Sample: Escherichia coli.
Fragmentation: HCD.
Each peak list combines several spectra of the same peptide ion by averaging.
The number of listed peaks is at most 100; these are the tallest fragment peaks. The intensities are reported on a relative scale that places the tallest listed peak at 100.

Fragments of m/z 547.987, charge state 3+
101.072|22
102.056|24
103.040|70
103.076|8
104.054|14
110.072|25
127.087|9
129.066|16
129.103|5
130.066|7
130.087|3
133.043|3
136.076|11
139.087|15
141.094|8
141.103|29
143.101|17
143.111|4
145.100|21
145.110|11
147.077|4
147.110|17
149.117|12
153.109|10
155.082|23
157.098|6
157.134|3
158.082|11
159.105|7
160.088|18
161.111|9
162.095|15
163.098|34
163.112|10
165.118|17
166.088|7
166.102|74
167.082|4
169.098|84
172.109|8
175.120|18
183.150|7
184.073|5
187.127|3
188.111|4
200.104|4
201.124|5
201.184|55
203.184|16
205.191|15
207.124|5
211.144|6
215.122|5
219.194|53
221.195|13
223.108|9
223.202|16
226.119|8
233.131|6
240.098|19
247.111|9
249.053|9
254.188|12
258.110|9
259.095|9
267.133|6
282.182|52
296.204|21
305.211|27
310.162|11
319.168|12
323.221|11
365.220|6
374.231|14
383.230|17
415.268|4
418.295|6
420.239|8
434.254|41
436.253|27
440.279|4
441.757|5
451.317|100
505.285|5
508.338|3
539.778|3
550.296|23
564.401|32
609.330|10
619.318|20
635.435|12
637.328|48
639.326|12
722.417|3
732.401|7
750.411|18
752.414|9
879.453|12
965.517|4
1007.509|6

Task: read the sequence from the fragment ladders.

Taking the precursor at m/z 547.987 with its charge of 3+, we get a neutral mass of 1640.939 Da.

y series, C-terminal end first, starting from the mass of water plus a proton (19.018):
y1 451.317: +432.299 = K(+304.21)
y2 564.401: +113.084 = L/I
y3 635.435: +71.034 = A
Last y ion to MH+: 1006.51 = a gap, not read here

b-ion ladder, read starting at the N-terminus, from a single proton (1.007):
b1 436.253: +435.246 = M with the terminal +304.21
b2 550.296: +114.043 = N
b3 637.328: +87.032 = S
b4 750.411: +113.083 = L/I
b5 879.453: +129.042 = E
b6 1007.509: +128.056 = Q
MH+ less water exceeds the last b ion by 616.43, corresponding to a gap, not read here

The matched sequence, (itraq8)-MNSIEQALK(itraq8), has a theoretical mass of 1640.938 Da. The masses do not tell L from I, so that choice is not read from the ladders.

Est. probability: 99%
Peak annotations: imm. Q (101.072); imm. E (102.056); imm. M (104.054); cleaved tag (305.211); b1 (436.253); y1 (451.317); b2 (550.296); y2 (564.401); a3 (609.330); b3-H2O (619.318); y3 (635.435); b3 (637.328); a4 (722.417); b4-H2O (732.401); b4 (750.411); b5 (879.453); b6 (1007.509)